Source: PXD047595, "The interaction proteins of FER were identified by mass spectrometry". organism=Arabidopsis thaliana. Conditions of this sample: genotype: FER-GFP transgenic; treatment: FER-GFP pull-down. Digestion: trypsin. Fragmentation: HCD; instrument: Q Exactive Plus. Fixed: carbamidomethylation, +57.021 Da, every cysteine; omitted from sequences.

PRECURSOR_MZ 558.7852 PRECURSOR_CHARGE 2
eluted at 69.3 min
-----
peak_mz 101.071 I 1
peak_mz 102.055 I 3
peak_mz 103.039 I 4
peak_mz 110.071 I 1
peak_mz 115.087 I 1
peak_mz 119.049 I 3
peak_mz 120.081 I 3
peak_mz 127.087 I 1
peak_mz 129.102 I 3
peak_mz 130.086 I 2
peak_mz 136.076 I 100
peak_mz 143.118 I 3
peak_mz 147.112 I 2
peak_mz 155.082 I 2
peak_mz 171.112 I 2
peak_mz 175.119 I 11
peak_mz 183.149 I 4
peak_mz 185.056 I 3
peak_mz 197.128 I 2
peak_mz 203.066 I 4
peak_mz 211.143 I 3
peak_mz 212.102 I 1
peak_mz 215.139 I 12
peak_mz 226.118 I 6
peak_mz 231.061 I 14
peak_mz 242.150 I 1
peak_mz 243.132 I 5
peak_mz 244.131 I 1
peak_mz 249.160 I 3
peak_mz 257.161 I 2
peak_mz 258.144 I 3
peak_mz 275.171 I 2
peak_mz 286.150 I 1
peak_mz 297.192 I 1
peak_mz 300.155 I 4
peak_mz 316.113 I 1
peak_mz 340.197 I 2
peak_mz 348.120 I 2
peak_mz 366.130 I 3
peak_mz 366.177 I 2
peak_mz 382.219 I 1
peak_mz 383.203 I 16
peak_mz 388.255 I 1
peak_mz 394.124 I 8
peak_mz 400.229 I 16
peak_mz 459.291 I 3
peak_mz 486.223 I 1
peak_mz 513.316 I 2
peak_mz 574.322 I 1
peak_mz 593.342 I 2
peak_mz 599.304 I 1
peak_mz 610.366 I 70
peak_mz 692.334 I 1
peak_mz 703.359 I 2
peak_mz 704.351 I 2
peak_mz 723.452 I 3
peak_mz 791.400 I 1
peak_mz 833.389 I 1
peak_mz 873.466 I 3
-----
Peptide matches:
#1 DDYIPIPQR (99%)
Formula: C50H77N13O16
Cleavages seen: 6 of 8
Precursor neutral mass: 1115.556 Da
Specificity: one end was not made by the enzyme
Residues the ladder does not order: P7-Q8
Peak assignments:
-----
peak_mz 101.071 I 1 annotation Imm-Q
peak_mz 102.055 I 3 annotation ?
peak_mz 103.039 I 4 annotation ?
peak_mz 110.071 I 1 annotation ?
peak_mz 115.087 I 1 annotation ?
peak_mz 119.049 I 3 annotation ?
peak_mz 120.081 I 3 annotation ?
peak_mz 127.087 I 1 annotation ?
peak_mz 129.102 I 3 annotation ?
peak_mz 130.086 I 2 annotation ?
peak_mz 136.076 I 100 annotation Imm-Y
peak_mz 143.118 I 3 annotation ?
peak_mz 147.112 I 2 annotation ?
peak_mz 155.082 I 2 annotation ?
peak_mz 171.112 I 2 annotation ?
peak_mz 175.119 I 11 annotation y1
peak_mz 183.149 I 4 annotation int. IP-28
peak_mz 185.056 I 3 annotation ?
peak_mz 197.128 I 2 annotation ?
peak_mz 203.066 I 4 annotation a2
peak_mz 211.143 I 3 annotation int. IP
peak_mz 212.102 I 1 annotation ?
peak_mz 215.139 I 12 annotation ?
peak_mz 226.118 I 6 annotation int. PQ
peak_mz 231.061 I 14 annotation b2
peak_mz 242.150 I 1 annotation ?
peak_mz 243.132 I 5 annotation ?
peak_mz 244.131 I 1 annotation ?
peak_mz 249.160 I 3 annotation ?
peak_mz 257.161 I 2 annotation y4^2
peak_mz 258.144 I 3 annotation ?
peak_mz 275.171 I 2 annotation ?
peak_mz 286.150 I 1 annotation y2-17
peak_mz 297.192 I 1 annotation ?
peak_mz 300.155 I 4 annotation ?
peak_mz 316.113 I 1 annotation ?
peak_mz 340.197 I 2 annotation ?
peak_mz 348.120 I 2 annotation ?
peak_mz 366.130 I 3 annotation a3
peak_mz 366.177 I 2 annotation ?
peak_mz 382.219 I 1 annotation y3-18
peak_mz 383.203 I 16 annotation y3-17
peak_mz 388.255 I 1 annotation ?
peak_mz 394.124 I 8 annotation b3
peak_mz 400.229 I 16 annotation y3
peak_mz 459.291 I 3 annotation ?
peak_mz 486.223 I 1 annotation ?
peak_mz 513.316 I 2 annotation y4
peak_mz 574.322 I 1 annotation ?
peak_mz 593.342 I 2 annotation y5-17
peak_mz 599.304 I 1 annotation ?
peak_mz 610.366 I 70 annotation y5
peak_mz 692.334 I 1 annotation ?
peak_mz 703.359 I 2 annotation ?
peak_mz 704.351 I 2 annotation ?
peak_mz 723.452 I 3 annotation y6
peak_mz 791.400 I 1 annotation ?
peak_mz 833.389 I 1 annotation ?
peak_mz 873.466 I 3 annotation ?
-----